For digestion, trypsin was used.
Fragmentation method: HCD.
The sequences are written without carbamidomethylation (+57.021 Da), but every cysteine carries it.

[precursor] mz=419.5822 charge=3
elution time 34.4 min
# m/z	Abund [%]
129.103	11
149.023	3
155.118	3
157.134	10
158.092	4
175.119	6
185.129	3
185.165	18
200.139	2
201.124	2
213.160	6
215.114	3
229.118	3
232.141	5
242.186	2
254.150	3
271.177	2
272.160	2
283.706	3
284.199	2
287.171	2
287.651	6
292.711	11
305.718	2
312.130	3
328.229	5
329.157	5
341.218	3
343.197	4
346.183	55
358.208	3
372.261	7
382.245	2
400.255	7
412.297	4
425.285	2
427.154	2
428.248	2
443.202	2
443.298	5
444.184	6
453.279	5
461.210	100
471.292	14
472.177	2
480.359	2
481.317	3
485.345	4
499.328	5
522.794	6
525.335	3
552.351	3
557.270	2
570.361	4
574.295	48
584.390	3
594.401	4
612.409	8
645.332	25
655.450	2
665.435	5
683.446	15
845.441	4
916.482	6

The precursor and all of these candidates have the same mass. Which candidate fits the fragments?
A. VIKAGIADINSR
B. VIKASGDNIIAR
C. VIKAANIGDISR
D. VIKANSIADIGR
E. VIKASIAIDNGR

Answer: E
How many b and y ions match? 6 for A, 7 for B, 6 for C, 7 for D and 15 for E.

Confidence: 99%
Labelled peaks: 157.13 = internal IA-CO, 158.09 = y1-NH3+, 175.12 = y1+, 185.13 = internal IA, 185.17 = a2+, 200.14 = internal KA, 201.12 = internal SI, 213.16 = b2+, 215.11 = y2-NH3+, 229.12 = internal ID, 232.14 = y2+, 242.19 = internal IK, 254.15 = internal ASI-H2O, 272.16 = internal ASI, 287.17 = internal KAS, 287.65 = y5++, 329.16 = y3-NH3+, 343.20 = internal ASIA, 346.18 = y3+, 400.26 = internal IKAS, 412.30 = b4+, 443.20 = y4-H2O+, 444.18 = y4-NH3+, 461.21 = y4+, 481.32 = b5-H2O+, 499.33 = b5+, 522.79 = y10++, 557.27 = y5-NH3+, 574.30 = y5+, 594.40 = b6-H2O+, 612.41 = b6+, 645.33 = y6+, 655.45 = a7+, 665.44 = b7-H2O+, 683.45 = b7+, 845.44 = y8+, 916.48 = y9+